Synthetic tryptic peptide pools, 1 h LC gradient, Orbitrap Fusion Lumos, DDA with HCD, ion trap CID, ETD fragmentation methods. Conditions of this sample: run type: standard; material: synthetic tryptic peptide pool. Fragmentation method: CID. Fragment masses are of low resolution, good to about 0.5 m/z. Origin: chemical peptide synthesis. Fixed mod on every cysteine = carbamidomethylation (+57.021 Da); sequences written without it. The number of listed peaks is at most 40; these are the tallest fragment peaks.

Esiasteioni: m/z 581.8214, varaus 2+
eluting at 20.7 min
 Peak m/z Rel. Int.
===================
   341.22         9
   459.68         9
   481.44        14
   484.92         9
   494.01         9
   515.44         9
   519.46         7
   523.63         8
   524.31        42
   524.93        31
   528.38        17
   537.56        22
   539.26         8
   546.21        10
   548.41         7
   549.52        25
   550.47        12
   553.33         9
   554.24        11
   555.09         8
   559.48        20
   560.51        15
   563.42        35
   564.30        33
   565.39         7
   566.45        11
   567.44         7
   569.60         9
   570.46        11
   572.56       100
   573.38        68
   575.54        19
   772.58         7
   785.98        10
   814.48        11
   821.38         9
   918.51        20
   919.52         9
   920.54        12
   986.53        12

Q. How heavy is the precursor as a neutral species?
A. Taking the proton mass 1.00728 off the m/z and then multiplying by 2 gives 1161.628 Da.

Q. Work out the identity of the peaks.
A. 572.56 precursor-H2O++ | 563.42 y6+ | 537.56 b10++ | 481.44 b4-H2O+ | 986.53 b9+ | 920.54 y9+ | 814.48 b7+ | 494.01 b9++

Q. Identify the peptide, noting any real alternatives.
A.
* IEQKTTLTASA, very high, 98%